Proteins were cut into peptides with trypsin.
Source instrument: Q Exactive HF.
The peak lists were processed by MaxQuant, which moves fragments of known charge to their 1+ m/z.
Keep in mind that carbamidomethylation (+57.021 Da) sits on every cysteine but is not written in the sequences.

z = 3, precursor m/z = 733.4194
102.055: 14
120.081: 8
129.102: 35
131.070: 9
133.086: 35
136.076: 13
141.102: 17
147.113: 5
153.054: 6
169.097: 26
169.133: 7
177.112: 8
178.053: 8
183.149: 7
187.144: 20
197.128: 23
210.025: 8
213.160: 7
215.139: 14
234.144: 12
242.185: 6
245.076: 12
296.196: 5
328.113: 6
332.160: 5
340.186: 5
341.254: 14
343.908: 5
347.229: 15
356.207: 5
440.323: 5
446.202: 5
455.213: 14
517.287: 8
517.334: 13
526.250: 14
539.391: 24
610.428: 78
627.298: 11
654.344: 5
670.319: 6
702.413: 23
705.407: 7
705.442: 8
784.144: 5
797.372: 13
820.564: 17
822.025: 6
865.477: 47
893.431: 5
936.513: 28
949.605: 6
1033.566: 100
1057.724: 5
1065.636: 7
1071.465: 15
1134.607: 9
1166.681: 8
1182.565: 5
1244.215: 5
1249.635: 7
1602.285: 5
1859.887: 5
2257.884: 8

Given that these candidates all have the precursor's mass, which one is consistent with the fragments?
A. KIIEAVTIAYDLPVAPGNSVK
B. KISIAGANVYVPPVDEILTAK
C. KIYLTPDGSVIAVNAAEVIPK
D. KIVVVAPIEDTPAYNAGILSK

Choose D, KIVVVAPIEDTPAYNAGILSK. b and y ions matched in the spectrum: 2 for A, 3 for B, 2 for C and 18 for D.

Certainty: 99%
Ions assigned: 147.113 -> y(1), 234.144 -> y(2), 347.229 -> y(3), 517.334 -> y(5), 702.413 -> y(7), 865.477 -> y(8), 936.513 -> y(9), 1033.566 -> y(10), 517.287 -> y(10)++, 1134.607 -> y(11), 1249.635 -> y(12), 242.185 -> b(2), 341.254 -> b(3), 440.323 -> b(4), 539.391 -> b(5), 610.428 -> b(6), 820.564 -> b(8), 949.605 -> b(9), 129.102 -> y(1)-H2O, 141.102 -> internal AP-CO, 169.097 -> internal AP, 213.160 -> internal IV, 245.076 -> internal ED, 332.160 -> internal PAY, 340.186 -> internal PIE, 446.202 -> internal PAYN, 455.213 -> internal PIED, 102.055 -> Imm-E, 136.076 -> Imm-Y